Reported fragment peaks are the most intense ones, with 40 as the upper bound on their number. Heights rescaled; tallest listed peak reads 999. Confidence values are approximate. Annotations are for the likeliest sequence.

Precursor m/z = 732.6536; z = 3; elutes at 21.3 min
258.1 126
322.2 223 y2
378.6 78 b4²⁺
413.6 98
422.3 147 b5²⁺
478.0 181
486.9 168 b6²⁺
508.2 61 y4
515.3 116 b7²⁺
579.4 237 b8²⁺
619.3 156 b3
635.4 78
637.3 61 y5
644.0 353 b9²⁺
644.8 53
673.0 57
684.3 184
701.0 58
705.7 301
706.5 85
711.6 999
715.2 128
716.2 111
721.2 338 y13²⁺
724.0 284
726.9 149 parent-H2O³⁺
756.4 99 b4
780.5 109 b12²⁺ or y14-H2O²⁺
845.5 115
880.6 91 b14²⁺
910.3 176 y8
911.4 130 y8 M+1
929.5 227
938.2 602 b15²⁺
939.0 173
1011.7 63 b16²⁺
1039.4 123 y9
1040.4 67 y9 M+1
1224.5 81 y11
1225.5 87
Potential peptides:
- [TMTpro]-EANHSEGQEGSEEADM[Oxidation]R (0.99)
Modifications: a TMTpro tag on the N-terminus and oxidation on M16
Monoisotopic mass: 2194.9358 Da
Matched intensity: 52%
Backbone bonds with an ion: 12 of 16
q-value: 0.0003
Protein match: Serine/threonine-protein kinase Nek1 (NEK1, Q96PY6)
Location: 585-601
Taxon: Homo sapiens
Residues the ladder does not order: E1-N3, G10-E12

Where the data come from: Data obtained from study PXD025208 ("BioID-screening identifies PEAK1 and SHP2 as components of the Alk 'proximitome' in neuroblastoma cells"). Sample origin: Homo sapiens. The study used BioID proximity labelling to identify proteins near the receptor tyrosine kinase ALK in neuroblastoma cells. Cells expressing inducible ALK-BirA* fusions were stimulated with ALKAL ligands with or without the ALK inhibitor lorlatinib. Biotinylated proteins were pulled down and quantified by TMT multiplexing. The sample: strain: neuroblastoma cell line expressing inducible ALK-BirA*; material: cells; extract: streptavidin pull-down of biotinylated proteins. The digestion used trypsin. Spectra were acquired by CID fragmentation; the instrument was Orbitrap Fusion Lumos. Fragment m/z values are accurate only to about 0.5.